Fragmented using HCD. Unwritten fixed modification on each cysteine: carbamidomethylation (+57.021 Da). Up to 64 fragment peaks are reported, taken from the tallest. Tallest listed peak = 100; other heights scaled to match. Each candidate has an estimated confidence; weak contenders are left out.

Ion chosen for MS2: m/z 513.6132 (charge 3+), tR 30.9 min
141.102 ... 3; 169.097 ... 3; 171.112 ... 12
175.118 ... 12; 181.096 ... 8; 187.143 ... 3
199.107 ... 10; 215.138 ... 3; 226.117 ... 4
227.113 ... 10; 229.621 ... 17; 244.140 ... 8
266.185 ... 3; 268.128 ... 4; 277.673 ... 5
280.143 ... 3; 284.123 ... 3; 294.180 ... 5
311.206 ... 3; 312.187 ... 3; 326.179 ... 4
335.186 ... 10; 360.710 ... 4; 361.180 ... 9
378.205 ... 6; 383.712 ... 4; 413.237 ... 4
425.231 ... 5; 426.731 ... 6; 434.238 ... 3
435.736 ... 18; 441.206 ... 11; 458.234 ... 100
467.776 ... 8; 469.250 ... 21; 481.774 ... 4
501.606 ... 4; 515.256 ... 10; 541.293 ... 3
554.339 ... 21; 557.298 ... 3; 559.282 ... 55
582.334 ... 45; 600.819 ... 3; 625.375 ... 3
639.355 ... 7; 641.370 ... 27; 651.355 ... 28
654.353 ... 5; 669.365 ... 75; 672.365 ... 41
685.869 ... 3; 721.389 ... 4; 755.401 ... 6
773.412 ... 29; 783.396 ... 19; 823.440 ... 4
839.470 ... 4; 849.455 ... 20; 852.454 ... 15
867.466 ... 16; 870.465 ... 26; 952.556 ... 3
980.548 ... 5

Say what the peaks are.
175.118 is y1 +R, 361.180 is y3 +GE, 181.096 is y3++, 458.234 is y4 +P, 229.621 is y4++, 559.282 is y5 +T, 280.143 is y5++, 672.365 is y6 +L, 773.412 is y7 +T, 870.465 is y8 +P, 435.736 is y8++, 244.140 is b2 +SR, 469.250 is b5 +PAG, 582.334 is b6 +L, 669.365 is b7 +S, 335.186 is b7++, 383.712 is b8++ +P, 867.466 is b9 +T, 434.238 is b9++, 980.548 is b10 +L, 441.206 is y4-NH3, 654.353 is y6-H2O, 755.401 is y7-H2O, 378.205 is y7-H2O++, 852.454 is y8-H2O, 426.731 is y8-H2O++, 227.113 is b2-NH3, 651.355 is b7-H2O, 326.179 is b7-H2O++, 849.455 is b9-H2O, 425.231 is b9-H2O++, 481.774 is b10-H2O++, 554.339 is a6, 641.370 is a7, 839.470 is a9, 952.556 is a10, 141.102 is PA-CO internal, 169.097 is PA internal, 171.112 is GL internal, 187.143 is TL-CO internal, 199.107 is PT internal, 215.138 is TL internal, 226.117 is PAG internal, 284.123 is PGE internal, 413.237 is PTLT internal

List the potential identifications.
SRPAGLSPTLTPGER (prob. 0.99)

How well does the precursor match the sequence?
The theoretical value, m/z 513.6144, yields a relative error of -2.3 ppm.

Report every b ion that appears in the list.
b2, b5, b6, b7, b8, b9 and b10.